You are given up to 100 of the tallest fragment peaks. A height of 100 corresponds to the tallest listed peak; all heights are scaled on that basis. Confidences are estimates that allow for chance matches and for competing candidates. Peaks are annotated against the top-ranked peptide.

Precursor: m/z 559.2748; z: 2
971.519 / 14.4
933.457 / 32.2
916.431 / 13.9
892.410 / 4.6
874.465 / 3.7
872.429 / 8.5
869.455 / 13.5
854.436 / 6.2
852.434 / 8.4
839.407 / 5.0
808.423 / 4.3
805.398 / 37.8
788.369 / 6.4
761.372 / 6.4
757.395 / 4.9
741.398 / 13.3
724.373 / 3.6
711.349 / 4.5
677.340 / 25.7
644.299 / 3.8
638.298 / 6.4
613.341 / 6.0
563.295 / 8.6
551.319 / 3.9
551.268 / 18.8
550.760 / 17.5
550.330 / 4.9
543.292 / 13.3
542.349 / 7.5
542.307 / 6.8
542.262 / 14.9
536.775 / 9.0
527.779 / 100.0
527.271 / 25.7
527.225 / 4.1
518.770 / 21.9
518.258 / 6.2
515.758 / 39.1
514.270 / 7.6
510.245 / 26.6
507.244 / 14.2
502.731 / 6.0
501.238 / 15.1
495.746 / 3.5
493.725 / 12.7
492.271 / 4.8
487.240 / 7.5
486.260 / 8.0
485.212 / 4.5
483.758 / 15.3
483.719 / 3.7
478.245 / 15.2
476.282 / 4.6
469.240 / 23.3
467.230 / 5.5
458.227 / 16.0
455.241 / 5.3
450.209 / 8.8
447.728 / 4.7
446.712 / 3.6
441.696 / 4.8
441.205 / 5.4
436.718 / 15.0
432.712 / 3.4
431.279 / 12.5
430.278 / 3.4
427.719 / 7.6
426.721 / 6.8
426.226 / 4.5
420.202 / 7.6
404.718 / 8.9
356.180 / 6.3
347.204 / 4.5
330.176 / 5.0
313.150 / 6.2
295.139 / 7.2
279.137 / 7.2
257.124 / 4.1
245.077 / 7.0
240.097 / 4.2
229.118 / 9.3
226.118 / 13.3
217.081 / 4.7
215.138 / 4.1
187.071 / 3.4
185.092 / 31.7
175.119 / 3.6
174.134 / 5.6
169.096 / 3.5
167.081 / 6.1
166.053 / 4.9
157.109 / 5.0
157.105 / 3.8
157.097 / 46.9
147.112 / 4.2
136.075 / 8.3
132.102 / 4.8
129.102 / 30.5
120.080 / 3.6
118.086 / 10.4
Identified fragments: y1 +L 132.102; y2 +M[Oxidation] 279.137; y4 +RQ 563.295; y5 +N 677.340; y6 +Q 805.398; y7 +Q 933.457; y7++ 467.230; y8++ +P 515.758; b2 +SP 185.092; b3 +Q 313.150; b4 +Q 441.205; b6 +NR 711.349; b6++ 356.180; b7 +Q 839.407; b7++ 420.202; b8++ +M[Oxidation] 493.725; y2-CH4SO 215.138; y5-CH4SO 613.341; y6-CH4SO 741.398; y6-NH3 788.369; y7-CH4SO 869.455; y7-NH3 916.431; y8-CH4SO++ 483.758; y8-NH3++ 507.244; b2-H2O 167.081; b3-H2O 295.139; b8-NH3++ 485.212; a2 157.097; p-CH4SO++ 527.271; p-NH3++ 550.760
Best match: SPQQNRQM[Oxidation]L
Match confidence: 0.99
Not ruled out: none
Modifications: oxidation on M8
Monoisotopic mass: 1116.5346 Da
Precursor error: +0.4 ppm
Matched intensity: 40%
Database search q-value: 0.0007
Organism: Homo sapiens
Stretches of unproven order: none

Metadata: Biological source: Homo sapiens. The sample: strain: LP-1; material: cell line MHC class I immunopeptides; extract: 50% acetonitrile C18 elution. No digest: the peptides were measured without adding a protease. Fragment spectra were generated by HCD and measured on Q Exactive.